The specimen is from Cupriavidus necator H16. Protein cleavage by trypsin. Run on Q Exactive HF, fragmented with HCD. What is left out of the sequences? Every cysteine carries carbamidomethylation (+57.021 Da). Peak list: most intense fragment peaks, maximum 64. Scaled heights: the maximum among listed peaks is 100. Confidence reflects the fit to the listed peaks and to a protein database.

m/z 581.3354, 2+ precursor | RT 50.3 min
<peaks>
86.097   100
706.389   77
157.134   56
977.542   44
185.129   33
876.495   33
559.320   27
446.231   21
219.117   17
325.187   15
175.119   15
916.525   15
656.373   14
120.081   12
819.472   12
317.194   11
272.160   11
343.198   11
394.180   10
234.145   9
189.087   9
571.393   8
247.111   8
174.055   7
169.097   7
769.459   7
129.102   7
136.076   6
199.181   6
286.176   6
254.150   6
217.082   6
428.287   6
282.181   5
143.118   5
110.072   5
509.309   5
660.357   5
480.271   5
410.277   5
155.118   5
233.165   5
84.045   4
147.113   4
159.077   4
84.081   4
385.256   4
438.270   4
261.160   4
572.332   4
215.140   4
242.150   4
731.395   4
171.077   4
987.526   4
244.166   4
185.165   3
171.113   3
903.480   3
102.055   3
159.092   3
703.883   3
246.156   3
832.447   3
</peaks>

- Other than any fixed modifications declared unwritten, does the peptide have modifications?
  No.

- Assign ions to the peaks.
  175.119 y1 +R | 246.156 y2 +A | 317.194 y3 +A | 446.231 y4 +E | 559.320 y5 +L | 706.389 y6 +F | 819.472 y7 +I | 876.495 y8 +G | 977.542 y9 +T | 185.129 b2 +AL | 286.176 b3 +T | 343.198 b4 +G | 480.271 y9-H2O++ | 325.187 b4-H2O | 438.270 b5-H2O | 157.134 a2 | 572.332 precursor-H2O++ | 143.118 internal-GI-CO | 159.077 internal-TG | 171.113 internal-GI | 215.140 internal-LT | 233.165 internal-IF-CO | 254.150 internal-LTG-H2O | 261.160 internal-IF | 272.160 internal-LTG | 84.045 imm(E-H2O) | 86.097 imm(L/I) | 102.055 imm(E) | 120.081 imm(F)

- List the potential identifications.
  ALTGIFLEAAR - 99%
Looks chimeric with: M[Oxidation]VFIGVDLPR/2 at m/z 581.82, with 247.111 b2 | 385.256 y3 | 394.180 b3 | 656.373 y6 | 769.459 y7 | 916.525 y8